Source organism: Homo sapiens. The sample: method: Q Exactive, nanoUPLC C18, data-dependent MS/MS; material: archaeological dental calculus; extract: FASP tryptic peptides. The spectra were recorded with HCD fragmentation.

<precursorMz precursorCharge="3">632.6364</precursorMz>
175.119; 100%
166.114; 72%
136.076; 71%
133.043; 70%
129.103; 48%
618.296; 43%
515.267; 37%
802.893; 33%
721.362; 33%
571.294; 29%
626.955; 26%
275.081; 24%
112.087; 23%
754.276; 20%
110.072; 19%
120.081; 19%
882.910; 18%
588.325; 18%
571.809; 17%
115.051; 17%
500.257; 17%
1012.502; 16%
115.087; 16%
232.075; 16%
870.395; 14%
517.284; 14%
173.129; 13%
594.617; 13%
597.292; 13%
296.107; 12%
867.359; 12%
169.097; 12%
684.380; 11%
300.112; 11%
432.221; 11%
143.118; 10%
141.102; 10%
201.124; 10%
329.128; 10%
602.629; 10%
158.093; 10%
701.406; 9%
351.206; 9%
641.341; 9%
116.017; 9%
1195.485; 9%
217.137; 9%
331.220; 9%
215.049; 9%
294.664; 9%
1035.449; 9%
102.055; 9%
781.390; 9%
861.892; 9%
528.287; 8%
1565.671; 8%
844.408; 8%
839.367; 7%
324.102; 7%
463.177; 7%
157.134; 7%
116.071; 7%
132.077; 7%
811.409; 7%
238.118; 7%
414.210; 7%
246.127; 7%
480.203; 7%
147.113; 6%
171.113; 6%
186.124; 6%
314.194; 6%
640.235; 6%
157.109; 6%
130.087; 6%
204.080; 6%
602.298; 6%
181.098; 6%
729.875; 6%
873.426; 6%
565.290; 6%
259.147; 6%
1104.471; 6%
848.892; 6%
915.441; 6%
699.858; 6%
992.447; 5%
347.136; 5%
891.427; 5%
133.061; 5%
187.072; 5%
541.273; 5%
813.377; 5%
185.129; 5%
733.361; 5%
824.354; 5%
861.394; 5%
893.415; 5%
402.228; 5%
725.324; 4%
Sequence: (carb)-AC(cam)YC(cam)RIPAC(cam)IAGERR (prob. 99%)
Calculated mass: 1894.8713 Da
Precursor mass error: +8.5 ppm
Bond coverage: 11 of 14
Protein: Neutrophil defensin 1 (DEFA1, P59665)
Protein positions: 65-79
Ion assignments: 175.119 y1, 166.114 y2^2, 136.076 Imm-Y, 133.043 Imm-C(cam), 515.267 y9^2, 802.893 y13-NH3^2, 721.362 y12-NH3^2, 571.294 y5-NH3, 626.955 precursor-NH3^3, 275.081 b2, 112.087 Imm-R-NH3, 754.276 b5, 882.910 y14-NH3^2, 588.325 y5, 571.809 y10^2, 115.051 b1, 500.257 y4-NH3, 1012.502 y9-NH3, 232.075 int(AC(cam)), 517.284 y4, 594.617 y14^3, 296.107 int(C(cam)Y-CO), 867.359 b6, 169.097 int(PA), 684.380 y6-NH3, 141.102 int(PA-CO), 329.128 int(PAC(cam)), 158.093 y1-NH3, 701.406 y6, 351.206 y6^2, 641.341 y11-NH3^2, 1195.485 b9, 331.220 y2, 294.664 y5^2, 1035.449 b8, 102.055 Imm-E, 861.892 b14^2 iso1, 1565.671 b13, 844.408 y7-NH3, 839.367 a6, 324.102 int(C(cam)Y), 157.134 int(IA-CO), 811.409 y13^2, 414.210 int(AGER), 480.203 int(YC(cam)R), 314.194 y2-NH3, 640.235 int(C(cam)YC(cam)R), 157.109 y1-H2O, 204.080 int(AC(cam)-CO), 729.875 y12^2, 259.147 y4^2, 915.441 y8-NH3, 891.427 y14^2, 187.072 int(GE), 541.273 y13^3, 185.129 int(IA), 861.394 b14^2